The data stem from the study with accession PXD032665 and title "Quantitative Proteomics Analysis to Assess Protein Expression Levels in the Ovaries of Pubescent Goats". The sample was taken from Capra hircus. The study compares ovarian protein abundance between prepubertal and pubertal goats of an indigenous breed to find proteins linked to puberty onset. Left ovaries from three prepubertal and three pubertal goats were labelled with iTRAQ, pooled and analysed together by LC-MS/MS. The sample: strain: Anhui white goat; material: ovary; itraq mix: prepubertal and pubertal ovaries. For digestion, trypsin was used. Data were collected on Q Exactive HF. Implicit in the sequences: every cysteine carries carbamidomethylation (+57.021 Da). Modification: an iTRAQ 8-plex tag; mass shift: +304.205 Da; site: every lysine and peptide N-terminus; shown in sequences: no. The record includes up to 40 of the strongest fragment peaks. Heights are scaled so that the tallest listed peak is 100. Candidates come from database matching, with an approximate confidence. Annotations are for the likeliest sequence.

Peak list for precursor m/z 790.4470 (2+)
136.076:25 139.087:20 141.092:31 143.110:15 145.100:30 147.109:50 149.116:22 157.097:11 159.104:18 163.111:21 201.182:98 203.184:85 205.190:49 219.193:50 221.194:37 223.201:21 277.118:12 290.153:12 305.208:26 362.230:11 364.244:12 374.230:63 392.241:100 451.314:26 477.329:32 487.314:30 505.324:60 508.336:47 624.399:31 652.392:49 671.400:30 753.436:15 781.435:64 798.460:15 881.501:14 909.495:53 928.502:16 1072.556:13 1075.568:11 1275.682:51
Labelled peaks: [(136.076, "imm. Y"), (277.118, "internal FE"), (305.208, "whole tag"), (364.244, "a1"), (392.241, "b1"), (451.314, "y1"), (477.329, "a2"), (487.314, "b2-18"), (505.324, "b2"), (508.336, "y2"), (624.399, "a3"), (652.392, "b3"), (671.400, "y3"), (753.436, "a4"), (781.435, "b4"), (881.501, "a5"), (909.495, "b5"), (928.502, "y5"), (1072.556, "b6"), (1075.568, "y6")]
Sequence: SLFEQYGK
Match confidence: very strong, 99%
Other contenders: none close
PTMs: only the fixed ones
Theoretical neutral mass: 1578.8867 Da
Precursor mass error: -4.6 ppm
Share of listed intensity explained: 48%
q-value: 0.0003
Residues whose order the peaks leave open: none